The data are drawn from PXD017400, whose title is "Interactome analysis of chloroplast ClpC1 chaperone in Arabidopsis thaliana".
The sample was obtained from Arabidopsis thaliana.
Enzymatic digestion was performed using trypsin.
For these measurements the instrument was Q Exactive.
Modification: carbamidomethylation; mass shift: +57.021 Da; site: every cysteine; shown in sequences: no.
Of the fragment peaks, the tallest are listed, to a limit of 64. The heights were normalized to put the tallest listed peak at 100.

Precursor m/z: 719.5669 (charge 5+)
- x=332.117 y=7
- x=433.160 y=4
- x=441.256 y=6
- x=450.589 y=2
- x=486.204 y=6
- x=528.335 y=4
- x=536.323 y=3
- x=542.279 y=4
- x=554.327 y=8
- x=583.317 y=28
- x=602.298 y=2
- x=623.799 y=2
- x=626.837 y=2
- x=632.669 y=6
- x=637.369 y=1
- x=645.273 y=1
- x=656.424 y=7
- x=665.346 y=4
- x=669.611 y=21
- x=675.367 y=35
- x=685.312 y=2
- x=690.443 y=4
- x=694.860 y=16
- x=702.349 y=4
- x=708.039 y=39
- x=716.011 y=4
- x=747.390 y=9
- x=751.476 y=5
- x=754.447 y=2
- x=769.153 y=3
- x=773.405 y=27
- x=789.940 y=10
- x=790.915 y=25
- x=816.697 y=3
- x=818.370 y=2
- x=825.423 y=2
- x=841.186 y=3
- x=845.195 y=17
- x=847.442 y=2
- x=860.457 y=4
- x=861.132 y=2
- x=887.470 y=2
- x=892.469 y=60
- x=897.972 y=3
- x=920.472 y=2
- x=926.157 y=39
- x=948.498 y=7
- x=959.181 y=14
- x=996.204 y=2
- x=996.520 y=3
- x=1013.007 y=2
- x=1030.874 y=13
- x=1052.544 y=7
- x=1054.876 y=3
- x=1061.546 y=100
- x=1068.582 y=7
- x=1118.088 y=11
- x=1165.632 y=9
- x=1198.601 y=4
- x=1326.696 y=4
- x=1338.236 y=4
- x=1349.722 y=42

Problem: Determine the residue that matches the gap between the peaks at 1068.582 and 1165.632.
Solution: It works out to 97.050, which fits proline (P) (residue mass 97.053).

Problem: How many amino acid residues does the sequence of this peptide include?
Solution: Number of residues: 33.

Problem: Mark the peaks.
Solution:
ion	m/z
b4+	433.160
y4+	528.335
y10++	583.317
y11++	626.837
y17+++	632.669
PETTDT internal	645.273
y5+	656.424
y12++	675.367
y19+++	708.039
y14++	789.940
y15++	847.442
y24+++	892.469
y16++	897.972
y25+++	926.157
y17++	948.498
y26+++	959.181
y18++	1013.007
y28+++	1030.874
y19-H2O++	1052.544
y19++	1061.546
y9+	1068.582
y20++	1118.088
y10+	1165.632
precursor+++	1198.601
y12+	1349.722

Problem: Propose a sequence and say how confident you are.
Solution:
- SEDTASQVTPSQKIPETTDTKPSPPAEDKQKPR (confidence 99%)

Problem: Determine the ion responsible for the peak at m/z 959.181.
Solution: m/z 959.181 is y26+++: the last 26 residues (VTPSQKIPETTDTKPSPPAEDKQKPR), charge 3+.

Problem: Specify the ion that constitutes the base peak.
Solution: It is y19++ at m/z 1061.546: the last 19 residues (PETTDTKPSPPAEDKQKPR), charge 2+.

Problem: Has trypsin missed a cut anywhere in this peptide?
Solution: After K13 and K29; 2 in total.

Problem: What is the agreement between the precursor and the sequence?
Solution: Expected m/z 719.5644; deviation +3.5 ppm.